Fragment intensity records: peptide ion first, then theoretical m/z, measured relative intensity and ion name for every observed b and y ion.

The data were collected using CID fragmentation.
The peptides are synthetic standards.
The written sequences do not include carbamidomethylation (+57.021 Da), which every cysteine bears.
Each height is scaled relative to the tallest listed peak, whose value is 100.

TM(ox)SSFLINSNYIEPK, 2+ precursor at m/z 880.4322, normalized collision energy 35
244.1656  1 y2
249.0903  1 b2
336.1224  1 b3
373.2082  8 y3
423.1544  2 b4
425.7189  1 y7++
486.2922  10 y4
570.2228  3 b5
649.3555  7 y5
683.3069  16 b6
756.3907  1 y13++
763.3985  7 y6
796.3909  26 b7
850.4305  20 y7
910.4339  5 b8
964.4734  100 y8
997.4659  3 b9
1077.5575  55 y9
1111.5088  3 b10
1190.6416  34 y10
1274.5721  8 b11
1337.7100  19 y11
1387.6562  23 b12
1424.7421  7 y12
1511.7740  22 y13
1516.6989  46 b13
1613.7516  2 b14

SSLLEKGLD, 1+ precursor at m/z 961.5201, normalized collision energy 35
288.1554  1 b3
304.1503  1 y3
401.2395  5 b4
432.2453  22 y4
530.2820  25 b5
561.2878  12 y5
658.3770  9 b6
674.3719  7 y6
715.3985  30 b7
787.4560  5 y7
828.4825  100 b8
874.4880  1 y8

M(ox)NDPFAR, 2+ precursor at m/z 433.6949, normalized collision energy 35
175.1190  13 y1
246.1561  15 y2
262.0856  26 b2
303.1557  1 y5++
360.1772  8 y6++
377.1125  44 b3
393.2245  20 y3
474.1653  1 b4
490.2773  100 y4
605.3042  33 y5
621.2337  2 b5
692.2708  6 b6
719.3471  7 y6

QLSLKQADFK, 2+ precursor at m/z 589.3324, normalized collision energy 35
242.1499  7 b2
294.1812  100 y2
329.1819  8 b3
385.2320  22 b7++
409.2082  10 y3
425.2451  9 y7++
442.2660  11 b4
480.2453  12 y4
516.2797  12 b9++
525.3031  23 y9++
570.3610  15 b5
608.3038  10 y5
698.4196  4 b6
736.3988  9 y6
769.4567  5 b7
849.4828  7 y7
884.4836  78 b8
936.5149  40 y8
1031.5520  15 b9
1049.5990  7 y9

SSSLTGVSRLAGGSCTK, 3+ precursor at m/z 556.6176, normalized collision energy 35
175.0713  4 b2
248.1152  1 y4++
248.1605  1 y2
262.1034  1 b3
276.6259  1 y5++
305.1367  1 y6++
340.6552  6 y7++
375.1874  4 b4
397.1973  4 y8++
408.1911  2 y3
438.2327  28 b9++
475.2478  12 y9++
476.2351  13 b5
494.7747  27 b10++
495.2232  18 y4
518.7639  22 y10++
530.2933  100 b11++
533.2566  3 b6
552.2446  3 y5
558.8040  1 b12++
568.2980  12 y11++
596.8088  44 y12++
609.2661  91 y6
630.8307  3 b14++
632.3250  5 b7
647.3326  75 y13++
680.3032  37 y7
703.8746  21 y14++
710.8461  2 b15++
719.3570  2 b8
747.3907  72 y15++
761.3699  4 b16++
790.9067  3 y16++
793.3873  10 y8
875.4581  5 b9
988.5422  2 b10
1059.5793  1 b11

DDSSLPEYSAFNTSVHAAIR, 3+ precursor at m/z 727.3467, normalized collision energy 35
231.0612  1 b2
284.1717  1 y5++
288.2030  1 y2
318.0932  1 b3
359.2401  1 y3
377.2219  1 y7++
405.1252  1 b4
427.7458  1 y8++
430.2773  1 y4
518.2093  7 b5
558.3015  1 y10++
567.3362  1 y5
593.8200  1 y11++
615.2620  1 b6
637.3360  2 y12++
666.4045  1 y6
718.8677  4 y13++
744.3046  1 b7
753.4366  1 y7
783.3890  1 y14++
831.9153  100 y15++
854.4843  1 y8
888.4574  9 y16++
907.3680  1 b8
911.4000  1 b17++
931.9734  9 y17++
968.5272  1 y9
994.4000  1 b9
1003.4605  1 b19++
1033.0029  1 y19++
1065.4371  1 b10
1115.5956  1 y10
1186.6327  1 y11
1212.5055  1 b11
1273.6648  1 y12
1427.5962  1 b13

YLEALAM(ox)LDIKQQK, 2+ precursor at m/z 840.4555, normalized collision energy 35
275.1714  2 y2
277.1547  2 b2
403.2299  5 y3
406.1973  2 b3
477.2344  4 b4
510.2813  1 y8++
531.3250  9 y4
590.3184  5 b5
602.3419  3 y10++
637.8605  7 y11++
639.3441  1 b11++
644.4090  18 y5
661.3555  5 b6
702.3818  8 y12++
703.3734  2 b12++
759.4359  14 y6
767.4027  1 b13++
808.3909  100 b7
872.5200  8 y7
921.4750  4 b8
1019.5554  12 y8
1036.5020  12 b9
1090.5925  24 y9
1149.5861  5 b10
1203.6765  8 y10
1274.7137  3 y11
1277.6810  2 b11
1403.7562  2 y12
1405.7396  4 b12
1516.8403  1 y13
1533.7981  3 b13

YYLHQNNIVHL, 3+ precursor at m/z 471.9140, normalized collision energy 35
241.1603  1 y4++
269.1608  4 y2
298.1818  2 y5++
327.1339  13 b2
353.1714  1 b5++
368.2292  17 y3
410.1928  4 b6++
419.2325  3 y7++
440.2180  3 b3
467.2143  1 b7++
481.3133  4 y4
487.7620  6 y8++
523.7563  5 b8++
544.3040  100 y9++
573.2905  1 b9++
577.2769  2 b4
595.3562  3 y5
625.8356  18 y10++
641.8200  7 b10++
705.3355  1 b5
709.3992  1 y6
819.3784  2 b6
837.4577  2 y7
933.4213  1 b7
1046.5054  1 b8
1145.5739  1 b9